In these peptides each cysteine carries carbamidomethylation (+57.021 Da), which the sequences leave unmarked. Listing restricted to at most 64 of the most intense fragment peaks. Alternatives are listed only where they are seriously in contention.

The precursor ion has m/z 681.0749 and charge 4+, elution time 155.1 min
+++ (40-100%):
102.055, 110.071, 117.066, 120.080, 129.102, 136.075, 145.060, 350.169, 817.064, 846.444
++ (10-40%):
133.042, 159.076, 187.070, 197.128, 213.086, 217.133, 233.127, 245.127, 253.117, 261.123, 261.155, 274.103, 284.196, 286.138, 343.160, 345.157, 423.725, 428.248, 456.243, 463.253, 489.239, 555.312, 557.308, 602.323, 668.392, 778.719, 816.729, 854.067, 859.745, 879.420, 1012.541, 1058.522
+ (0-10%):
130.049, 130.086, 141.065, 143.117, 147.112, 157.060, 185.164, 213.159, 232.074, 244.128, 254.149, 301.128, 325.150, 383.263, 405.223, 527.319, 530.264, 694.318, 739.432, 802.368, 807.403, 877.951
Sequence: SGEN[+0.9840]SDTYLKPVAHYPDPFLGGNNK
Confidence in the match: 65%
Next best: n/a
Measured neutral mass: 2720.270 Da
Peak assignments:
imm E 102.055
imm H 110.071
a2 117.066
imm F 120.080
y1-18 129.102
y1-17 130.086
imm Y 136.075
b2 145.060
y1 147.112
int(GE-28) 159.076
int(GE) 187.070
int(PV) 197.128
int(PD) 213.086
int(PF-28) 217.133
int(YP-28) 233.127
y2-17 244.128
int(PF) 245.127
int(YP) 261.123
y2 261.155
b3 274.103
int(HY) 301.128
int(PVAH) 405.223
y8^2 423.725
y5 489.239
y6 602.323
y22^3 816.729
y22^3 isotope 817.064
y8 846.444
y23^3 859.745
y10 1058.522

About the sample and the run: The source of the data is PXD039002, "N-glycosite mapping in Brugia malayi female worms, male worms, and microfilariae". The analysed material came from Brugia malayi. Peptides were generated by digestion with trypsin. These spectra were measured on Q Exactive.